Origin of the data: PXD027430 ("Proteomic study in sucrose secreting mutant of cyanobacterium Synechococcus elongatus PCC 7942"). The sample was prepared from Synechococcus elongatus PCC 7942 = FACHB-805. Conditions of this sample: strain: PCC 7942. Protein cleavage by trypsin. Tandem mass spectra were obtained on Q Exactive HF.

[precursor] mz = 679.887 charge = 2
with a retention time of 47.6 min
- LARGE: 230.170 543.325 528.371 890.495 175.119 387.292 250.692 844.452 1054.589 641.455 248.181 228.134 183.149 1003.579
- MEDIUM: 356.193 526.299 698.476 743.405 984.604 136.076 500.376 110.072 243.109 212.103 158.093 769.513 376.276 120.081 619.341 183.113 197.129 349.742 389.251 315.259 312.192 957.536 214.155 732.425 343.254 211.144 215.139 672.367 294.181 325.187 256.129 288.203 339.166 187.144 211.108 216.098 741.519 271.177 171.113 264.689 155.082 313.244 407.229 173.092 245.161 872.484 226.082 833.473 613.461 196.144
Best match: LNQIGTLTETLR
Match confidence: 99%
Mods: none; Explained intensity: 24%; Bond coverage: 9 of 11; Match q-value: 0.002; Organism: Synechococcus elongatus
Peak assignments: 890.495 y8 | 175.119 y1 | 228.134 b2 | 1003.579 y9 | 356.193 b3 | 526.299 b5 | 158.093 y1-17 | 619.341 y5 | 389.251 y3 | 732.425 y6 | 288.203 y2 | 339.166 b3-17 | 211.108 b2-17 | 271.177 y2-17 | 872.484 y8-18 | 833.473 y7